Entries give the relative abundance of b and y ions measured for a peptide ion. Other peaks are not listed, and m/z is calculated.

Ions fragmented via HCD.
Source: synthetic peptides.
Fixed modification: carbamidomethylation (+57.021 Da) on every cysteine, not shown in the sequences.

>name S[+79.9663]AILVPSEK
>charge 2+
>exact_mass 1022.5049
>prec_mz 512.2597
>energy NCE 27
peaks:
147.113 | 5 <y1>
239.043 | 5 <b2>
276.155 | 2 <y2>
352.127 | 37 <b3>
363.187 | 3 <y3>
393.242 | 8 <y7^2>
460.240 | 76 <y4>
465.211 | 4 <b4>
559.309 | 44 <y5>
564.279 | 1 <b5>
672.393 | 100 <y6>
785.477 | 12 <y7>
856.514 | 3 <y8>
877.407 | 3 <b8>

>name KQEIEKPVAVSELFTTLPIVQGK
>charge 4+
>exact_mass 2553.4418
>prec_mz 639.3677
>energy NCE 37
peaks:
147.113 | 3 <y1>
204.134 | 9 <y2>
257.161 | 3 <b2>
321.203 | 24 <y6^2>
332.193 | 18 <y3>
386.203 | 5 <b3>
427.243 | 2 <b7^2>
431.261 | 31 <y4>
476.777 | 2 <b8^2>
499.287 | 7 <b4>
512.295 | 5 <b9^2>
544.345 | 9 <y5>
561.830 | 5 <b10^2>
605.346 | 3 <b11^2>
628.330 | 13 <b5>
641.398 | 100 <y6>
669.867 | 26 <b12^2>
726.409 | 20 <b13^2>
754.482 | 9 <y7>
756.425 | 8 <b6>
799.943 | 2 <b14^2>
855.530 | 6 <y8>
952.546 | 4 <b8>
956.578 | 4 <y9>
1023.583 | 3 <b9>
1122.652 | 4 <b10>
1338.726 | 2 <b12>
1451.810 | 1 <b13>

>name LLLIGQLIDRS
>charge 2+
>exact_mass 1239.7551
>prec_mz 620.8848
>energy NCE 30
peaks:
227.175 | 96 <b2>
262.151 | 8 <y2>
340.259 | 50 <b3>
377.178 | 8 <y3>
451.259 | 3 <y8^2>
453.344 | 4 <b4>
490.262 | 13 <y4>
507.801 | 6 <y9^2>
603.346 | 13 <y5>
638.424 | 2 <b6>
731.405 | 10 <y6>
751.508 | 1 <b7>
788.426 | 100 <y7>
901.510 | 50 <y8>
1014.594 | 36 <y9>
1127.678 | 3 <y10>

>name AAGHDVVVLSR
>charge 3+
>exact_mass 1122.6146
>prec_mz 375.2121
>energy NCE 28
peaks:
143.081 | 4 <b2>
175.119 | 14 <y1>
188.121 | 2 <y3^2>
226.598 | 3 <b5^2>
237.655 | 3 <y4^2>
262.151 | 21 <y2>
276.132 | 1 <b6^2>
337.162 | 3 <b4>
375.235 | 100 <y3>
452.189 | 17 <b5>
462.767 | 8 <y8^2>
474.303 | 58 <y4>
491.277 | 6 <y9^2>
526.796 | 7 <y10^2>
551.257 | 35 <b6>
573.372 | 10 <y5>
650.326 | 19 <b7>
672.440 | 3 <y6>
749.394 | 2 <b8>
787.467 | 7 <y7>

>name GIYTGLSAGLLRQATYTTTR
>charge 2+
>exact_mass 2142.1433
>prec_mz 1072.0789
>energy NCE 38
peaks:
171.113 | 26 <b2>
175.119 | 100 <y1>
276.167 | 22 <y2>
377.214 | 19 <y3>
435.224 | 21 <b4>
478.262 | 21 <y4>
492.245 | 19 <b5>
605.329 | 9 <b6>
641.325 | 17 <y5>
662.373 | 3 <y11^2>
690.883 | 10 <y12^2>
692.361 | 4 <b7>
726.402 | 10 <y13^2>
742.373 | 14 <y6>
769.918 | 3 <y14^2>
813.410 | 28 <y7>
820.420 | 3 <b9>
826.460 | 4 <y15^2>
854.971 | 10 <y16^2>
905.495 | 9 <y17^2>
941.469 | 39 <y8>
987.026 | 9 <y18^2>
1202.689 | 8 <b12>
1330.748 | 8 <b13>
1401.785 | 4 <b14>

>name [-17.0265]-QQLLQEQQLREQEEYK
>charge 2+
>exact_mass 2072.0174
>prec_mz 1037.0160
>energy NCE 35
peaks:
147.113 | 4 <y1>
240.098 | 39 <b2>
353.182 | 100 <b3>
466.266 | 35 <b4>
675.836 | 5 <y10^2>
723.367 | 8 <b6>
979.484 | 4 <b8>
981.464 | 25 <y7>
1094.548 | 28 <y8>
1222.606 | 19 <y9>
1350.665 | 23 <y10>
1479.707 | 23 <y11>
1607.766 | 10 <y12>
1720.850 | 3 <y13>

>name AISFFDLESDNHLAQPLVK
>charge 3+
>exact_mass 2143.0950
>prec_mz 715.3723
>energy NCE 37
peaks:
147.113 | 41 <y1>
185.128 | 91 <b2>
246.181 | 50 <y2>
272.160 | 29 <b3>
359.265 | 9 <y3>
453.282 | 3 <y8^2>
456.318 | 100 <y4>
510.303 | 6 <y9^2>
584.377 | 9 <y5>
611.333 | 16 <y11^2>
655.414 | 33 <y6>
675.854 | 10 <y12^2>
732.396 | 13 <y13^2>
768.498 | 23 <y7>
789.910 | 14 <y14^2>
863.444 | 14 <y15^2>
905.557 | 13 <y8>
936.978 | 1 <y16^2>
980.494 | 4 <y17^2>
1019.600 | 10 <y9>
1125.510 | 3 <b10>
1134.627 | 6 <y10>
1221.659 | 19 <y11>
1350.701 | 11 <y12>
1376.612 | 7 <b12>
1463.785 | 4 <y13>
1578.812 | 3 <y14>
1725.881 | 1 <y15>

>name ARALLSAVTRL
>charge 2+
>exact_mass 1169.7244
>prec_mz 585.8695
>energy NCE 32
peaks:
132.102 | 12 <y1>
228.146 | 50 <b2>
520.322 | 100 <b10^2>
525.351 | 12 <b5>
550.351 | 12 <y10^2>
559.356 | 25 <y5>
612.383 | 12 <b6>
646.388 | 100 <y6>
683.420 | 62 <b7>
759.472 | 75 <y7>
782.488 | 75 <b8>
872.556 | 38 <y8>
883.536 | 25 <b9>
943.594 | 100 <y9>